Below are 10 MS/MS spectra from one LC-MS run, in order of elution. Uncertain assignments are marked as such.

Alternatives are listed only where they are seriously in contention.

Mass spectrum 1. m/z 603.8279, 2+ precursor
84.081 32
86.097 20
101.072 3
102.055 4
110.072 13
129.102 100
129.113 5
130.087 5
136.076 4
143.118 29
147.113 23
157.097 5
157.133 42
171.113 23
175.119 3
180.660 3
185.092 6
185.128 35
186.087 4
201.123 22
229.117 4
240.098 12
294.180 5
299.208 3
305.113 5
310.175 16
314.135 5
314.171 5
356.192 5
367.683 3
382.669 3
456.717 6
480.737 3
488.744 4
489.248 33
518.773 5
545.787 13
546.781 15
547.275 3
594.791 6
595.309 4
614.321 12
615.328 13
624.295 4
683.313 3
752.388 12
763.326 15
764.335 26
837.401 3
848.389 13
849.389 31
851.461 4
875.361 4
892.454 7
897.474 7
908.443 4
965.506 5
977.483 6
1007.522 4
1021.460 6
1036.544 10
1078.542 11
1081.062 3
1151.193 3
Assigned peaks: {"84.081": "imm K-NH3", "101.072": "imm Q", "129.102": "y1-H2O", "130.087": "y1-NH3", "136.076": "imm Y", "147.113": "y1", "299.208": "b3", "310.175": "y2", "595.309": "p-NH3++", "624.295": "y5", "837.401": "y7", "897.474": "b9", "908.443": "y8", "1007.522": "y9", "1078.542": "y10"}
Peptide call: KAVANVAQDYK (low, 55%) / AVANVAQDYKK (very low, 35%)
The fragments do not clearly separate these candidates.

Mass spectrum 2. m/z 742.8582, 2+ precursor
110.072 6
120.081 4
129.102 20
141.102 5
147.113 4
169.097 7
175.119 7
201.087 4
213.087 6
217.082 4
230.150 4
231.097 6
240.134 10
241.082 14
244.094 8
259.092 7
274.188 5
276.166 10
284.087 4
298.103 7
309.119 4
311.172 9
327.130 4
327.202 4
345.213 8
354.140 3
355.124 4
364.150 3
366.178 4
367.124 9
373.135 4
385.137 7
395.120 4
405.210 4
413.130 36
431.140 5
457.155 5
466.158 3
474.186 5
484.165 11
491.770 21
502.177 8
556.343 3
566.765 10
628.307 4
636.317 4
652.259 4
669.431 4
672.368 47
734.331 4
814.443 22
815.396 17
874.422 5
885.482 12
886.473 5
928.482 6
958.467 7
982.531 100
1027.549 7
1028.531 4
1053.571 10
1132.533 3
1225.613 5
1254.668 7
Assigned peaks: none
Peptide call: not identified

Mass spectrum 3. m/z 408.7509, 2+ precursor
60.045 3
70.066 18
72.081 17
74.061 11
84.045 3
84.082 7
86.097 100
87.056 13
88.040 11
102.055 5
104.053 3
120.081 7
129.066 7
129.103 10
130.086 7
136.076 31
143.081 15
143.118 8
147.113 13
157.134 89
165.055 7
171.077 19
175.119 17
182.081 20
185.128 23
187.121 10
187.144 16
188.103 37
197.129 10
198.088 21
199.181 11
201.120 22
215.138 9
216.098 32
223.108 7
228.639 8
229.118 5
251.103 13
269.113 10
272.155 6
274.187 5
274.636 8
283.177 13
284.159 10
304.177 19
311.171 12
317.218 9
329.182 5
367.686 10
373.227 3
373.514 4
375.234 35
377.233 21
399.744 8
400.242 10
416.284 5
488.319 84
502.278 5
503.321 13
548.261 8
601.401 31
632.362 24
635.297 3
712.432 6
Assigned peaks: {"72.081": "imm V", "74.061": "imm T", "86.097": "imm L/I", "87.056": "a1", "175.119": "y1", "187.144": "internal TI-CO", "188.103": "a2", "197.129": "internal TI-H2O", "198.088": "b2-H2O", "215.138": "internal TI", "216.098": "b2", "274.187": "y2", "311.171": "b3-H2O", "329.182": "b3", "375.234": "y3", "399.744": "p-H2O++", "400.242": "p-NH3++", "488.319": "y4", "601.401": "y5"}
Peptide call: NTIITVR (moderate, 70%) / something unlisted (very low, 30%)

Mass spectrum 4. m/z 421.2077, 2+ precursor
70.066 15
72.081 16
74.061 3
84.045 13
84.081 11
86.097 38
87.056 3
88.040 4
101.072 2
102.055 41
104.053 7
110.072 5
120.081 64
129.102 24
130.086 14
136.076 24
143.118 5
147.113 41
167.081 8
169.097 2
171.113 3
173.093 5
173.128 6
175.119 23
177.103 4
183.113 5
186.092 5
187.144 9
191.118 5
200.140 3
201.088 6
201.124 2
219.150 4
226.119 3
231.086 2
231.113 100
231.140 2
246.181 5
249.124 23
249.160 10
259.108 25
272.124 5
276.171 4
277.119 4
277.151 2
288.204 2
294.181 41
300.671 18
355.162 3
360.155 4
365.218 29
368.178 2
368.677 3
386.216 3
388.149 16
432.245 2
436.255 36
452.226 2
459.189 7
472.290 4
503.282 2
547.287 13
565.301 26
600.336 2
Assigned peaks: {"84.045": "imm E-H2O", "84.081": "imm K-NH3", "102.055": "a1", "120.081": "imm F", "129.102": "y1-H2O", "130.086": "y1-NH3", "147.113": "y1", "173.093": "internal EA-CO", "201.088": "internal EA", "249.124": "a2", "259.108": "b2-H2O", "272.124": "internal EAA", "276.171": "y2-H2O", "277.119": "b2", "294.181": "y2", "365.218": "y3", "388.149": "b3-H2O", "436.255": "y4", "459.189": "b4-H2O", "547.287": "y5-H2O", "565.301": "y5"}
Peptide call: EFEAAFK (high, 95%)

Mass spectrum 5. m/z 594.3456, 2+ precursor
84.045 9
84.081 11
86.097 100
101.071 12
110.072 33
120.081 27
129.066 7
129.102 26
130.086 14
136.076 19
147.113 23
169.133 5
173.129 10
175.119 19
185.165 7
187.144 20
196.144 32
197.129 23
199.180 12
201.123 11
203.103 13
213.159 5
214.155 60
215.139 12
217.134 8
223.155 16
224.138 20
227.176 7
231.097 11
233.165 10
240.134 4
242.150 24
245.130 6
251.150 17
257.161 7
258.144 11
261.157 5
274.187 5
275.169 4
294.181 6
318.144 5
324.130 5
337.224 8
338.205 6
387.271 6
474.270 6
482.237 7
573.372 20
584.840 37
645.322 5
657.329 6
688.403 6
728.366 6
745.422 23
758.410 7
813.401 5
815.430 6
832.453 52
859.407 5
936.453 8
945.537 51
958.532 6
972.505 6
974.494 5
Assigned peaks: none
Peptide call: no reliable match

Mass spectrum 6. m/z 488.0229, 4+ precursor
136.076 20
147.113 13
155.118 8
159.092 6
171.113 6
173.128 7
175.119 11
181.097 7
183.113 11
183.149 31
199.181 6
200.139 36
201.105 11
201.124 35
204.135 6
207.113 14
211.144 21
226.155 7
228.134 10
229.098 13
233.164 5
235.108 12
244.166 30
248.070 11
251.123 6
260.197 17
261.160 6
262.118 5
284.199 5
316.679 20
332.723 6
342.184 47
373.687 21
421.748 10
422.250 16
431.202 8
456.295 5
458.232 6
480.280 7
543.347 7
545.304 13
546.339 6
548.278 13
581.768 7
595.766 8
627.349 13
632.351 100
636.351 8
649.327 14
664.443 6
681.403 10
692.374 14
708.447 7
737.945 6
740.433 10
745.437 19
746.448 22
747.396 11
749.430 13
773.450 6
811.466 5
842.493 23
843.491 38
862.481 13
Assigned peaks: {"147.113": "y1", "200.139": "a2", "226.155": "y2-H2O", "228.134": "b2", "244.166": "y2", "284.199": "y5++", "332.723": "y6++", "543.347": "y10++", "664.443": "y6", "681.403": "y12++", "737.945": "y13++"}
Peptide call: NLSC[+57.0215]IFEHGVKPPIIPK (high, 90%)
Likely also present: MPLPVNFR (2+, m/z 487.27): y1 175.119, b3 342.184, y5 632.351, y6 745.437, y7 842.493

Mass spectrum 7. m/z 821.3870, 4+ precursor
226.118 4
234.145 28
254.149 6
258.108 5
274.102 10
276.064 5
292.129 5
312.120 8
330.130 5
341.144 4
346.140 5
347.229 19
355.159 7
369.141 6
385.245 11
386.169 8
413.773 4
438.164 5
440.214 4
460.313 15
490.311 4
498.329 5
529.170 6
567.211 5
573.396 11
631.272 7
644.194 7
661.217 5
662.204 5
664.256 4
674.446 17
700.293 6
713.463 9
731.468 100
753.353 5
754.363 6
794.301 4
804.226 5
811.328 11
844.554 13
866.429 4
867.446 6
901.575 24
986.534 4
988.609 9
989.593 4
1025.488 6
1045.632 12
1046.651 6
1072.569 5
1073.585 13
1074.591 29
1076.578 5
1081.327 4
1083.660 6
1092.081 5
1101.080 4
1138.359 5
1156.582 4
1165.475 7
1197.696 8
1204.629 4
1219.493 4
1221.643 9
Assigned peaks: none
Peptide call: unassigned

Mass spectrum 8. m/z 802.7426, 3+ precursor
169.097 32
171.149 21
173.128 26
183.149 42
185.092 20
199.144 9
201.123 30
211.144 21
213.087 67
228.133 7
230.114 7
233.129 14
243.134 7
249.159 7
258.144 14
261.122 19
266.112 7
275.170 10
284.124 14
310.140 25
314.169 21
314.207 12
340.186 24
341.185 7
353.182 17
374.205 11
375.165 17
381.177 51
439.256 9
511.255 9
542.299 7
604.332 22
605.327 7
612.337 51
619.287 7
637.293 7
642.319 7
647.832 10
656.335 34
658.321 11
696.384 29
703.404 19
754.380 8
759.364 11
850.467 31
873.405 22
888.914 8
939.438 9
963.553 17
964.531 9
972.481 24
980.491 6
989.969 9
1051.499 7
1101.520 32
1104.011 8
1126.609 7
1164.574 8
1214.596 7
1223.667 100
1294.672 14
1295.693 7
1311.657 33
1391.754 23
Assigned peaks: none
Peptide call: none found

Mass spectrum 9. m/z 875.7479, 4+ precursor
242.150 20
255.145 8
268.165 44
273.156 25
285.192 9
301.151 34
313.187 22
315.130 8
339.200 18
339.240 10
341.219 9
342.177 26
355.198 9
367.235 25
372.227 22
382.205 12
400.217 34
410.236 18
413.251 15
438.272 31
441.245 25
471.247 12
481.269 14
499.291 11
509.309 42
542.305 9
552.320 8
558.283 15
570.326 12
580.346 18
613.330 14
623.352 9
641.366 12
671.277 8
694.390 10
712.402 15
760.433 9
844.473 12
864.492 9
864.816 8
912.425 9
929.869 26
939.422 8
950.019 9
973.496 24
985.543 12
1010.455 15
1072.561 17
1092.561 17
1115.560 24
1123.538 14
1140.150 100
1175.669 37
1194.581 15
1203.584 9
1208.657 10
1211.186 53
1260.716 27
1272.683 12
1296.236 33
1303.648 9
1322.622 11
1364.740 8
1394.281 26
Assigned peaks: none
Peptide call: unknown

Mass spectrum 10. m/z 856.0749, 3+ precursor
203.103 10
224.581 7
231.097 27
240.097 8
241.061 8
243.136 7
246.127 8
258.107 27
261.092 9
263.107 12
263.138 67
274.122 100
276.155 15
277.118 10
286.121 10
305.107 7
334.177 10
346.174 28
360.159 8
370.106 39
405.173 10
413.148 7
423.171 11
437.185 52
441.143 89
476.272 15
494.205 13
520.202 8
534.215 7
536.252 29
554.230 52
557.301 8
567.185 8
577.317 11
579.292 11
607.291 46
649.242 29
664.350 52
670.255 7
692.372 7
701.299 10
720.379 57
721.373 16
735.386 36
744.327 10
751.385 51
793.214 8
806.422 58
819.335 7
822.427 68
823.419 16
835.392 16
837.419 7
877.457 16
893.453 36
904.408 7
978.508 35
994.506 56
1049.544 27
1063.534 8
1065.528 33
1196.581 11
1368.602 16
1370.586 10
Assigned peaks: none
Peptide call: unidentified

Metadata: Species of origin: Psylliodes chrysocephalus. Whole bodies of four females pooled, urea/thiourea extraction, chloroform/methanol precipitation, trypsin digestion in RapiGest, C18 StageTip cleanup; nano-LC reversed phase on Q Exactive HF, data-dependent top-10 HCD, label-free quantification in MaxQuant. Sample details: material: whole body, adult females (pool of 4). Proteins were subjected to digestion with trypsin. Fragmentation technique: HCD.